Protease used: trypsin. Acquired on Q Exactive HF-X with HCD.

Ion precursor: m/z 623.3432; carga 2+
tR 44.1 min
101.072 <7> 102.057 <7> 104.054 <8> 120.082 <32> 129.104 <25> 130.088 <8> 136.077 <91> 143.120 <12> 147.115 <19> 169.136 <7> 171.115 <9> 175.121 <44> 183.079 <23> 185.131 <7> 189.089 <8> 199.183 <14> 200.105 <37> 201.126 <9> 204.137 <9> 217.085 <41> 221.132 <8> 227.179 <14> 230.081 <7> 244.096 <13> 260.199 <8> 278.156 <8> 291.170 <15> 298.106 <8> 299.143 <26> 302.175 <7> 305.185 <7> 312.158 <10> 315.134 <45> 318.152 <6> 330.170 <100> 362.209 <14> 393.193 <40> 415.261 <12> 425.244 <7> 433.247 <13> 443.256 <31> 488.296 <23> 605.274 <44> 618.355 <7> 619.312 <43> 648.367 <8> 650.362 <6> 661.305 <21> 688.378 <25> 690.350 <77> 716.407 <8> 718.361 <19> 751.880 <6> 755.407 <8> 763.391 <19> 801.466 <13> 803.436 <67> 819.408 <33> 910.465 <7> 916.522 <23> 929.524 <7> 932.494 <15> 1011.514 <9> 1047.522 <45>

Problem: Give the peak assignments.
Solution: y1 +K 147.115, y3 +GS 291.170, y4 +A 362.209, y5 +A 433.247, y7 +GE 619.312, y8 +A 690.350, y9 +I 803.436, y10 +L 916.522, b2 +TD 217.085, b3 +L 330.170, b4 +L 443.256, y1-H2O 129.104, y1-NH3 130.088, b3-H2O 312.158, b4-H2O 425.244, a2 189.089, a3 302.175, a4 415.261, int. AAG 200.105, imm. E 102.057

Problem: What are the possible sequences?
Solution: TDLLIAGEAAGSK, high, 99%

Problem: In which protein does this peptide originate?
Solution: DNA ligase (ligA, A0AB35G0Y7, Leuconostoc gelidum), residues 641 to 653 (other genes whose proteins hold it: 1).

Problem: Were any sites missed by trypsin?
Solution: None were missed.

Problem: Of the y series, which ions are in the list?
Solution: y1, y3, y4, y5, y7, y8, y9 and y10.